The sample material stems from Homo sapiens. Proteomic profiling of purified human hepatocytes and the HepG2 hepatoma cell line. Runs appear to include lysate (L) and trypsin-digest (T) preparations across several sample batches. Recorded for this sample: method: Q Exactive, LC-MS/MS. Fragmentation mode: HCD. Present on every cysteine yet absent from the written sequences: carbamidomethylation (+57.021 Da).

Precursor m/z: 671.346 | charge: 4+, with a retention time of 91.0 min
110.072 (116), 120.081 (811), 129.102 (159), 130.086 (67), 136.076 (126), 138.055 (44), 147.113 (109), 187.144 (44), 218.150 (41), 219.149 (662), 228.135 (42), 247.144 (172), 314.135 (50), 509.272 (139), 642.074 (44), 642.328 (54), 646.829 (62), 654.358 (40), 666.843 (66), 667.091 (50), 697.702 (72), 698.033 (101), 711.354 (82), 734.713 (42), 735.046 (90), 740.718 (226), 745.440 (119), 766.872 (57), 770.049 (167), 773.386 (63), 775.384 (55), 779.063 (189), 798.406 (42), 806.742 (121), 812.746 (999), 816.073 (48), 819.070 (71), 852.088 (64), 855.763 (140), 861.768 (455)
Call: VFTDEMAHFDRERIPERVVHAK
Posterior probability: 0.90
Bond coverage: 8 of 21
Protein: Catalase (CAT, P04040)
Observed mass: 2681.355 Da
Residues the ladder does not order: M6-D10, R11-H20
Peak labels: 147.11 is y1, 218.15 is y2, 745.44 is y12^2, 697.70 is y17^3, 740.72 is y18^3, 779.06 is y19^3, 812.75 is y20^3, 861.77 is y21^3, 247.14 is b2, 129.10 is y1-H2O, 130.09 is y1-NH3, 219.15 is a2, 666.84 is parent-H2O^4, 667.09 is parent-NH3^4, 110.07 is Imm-H, 120.08 is Imm-F, 698.03 is y17^3+i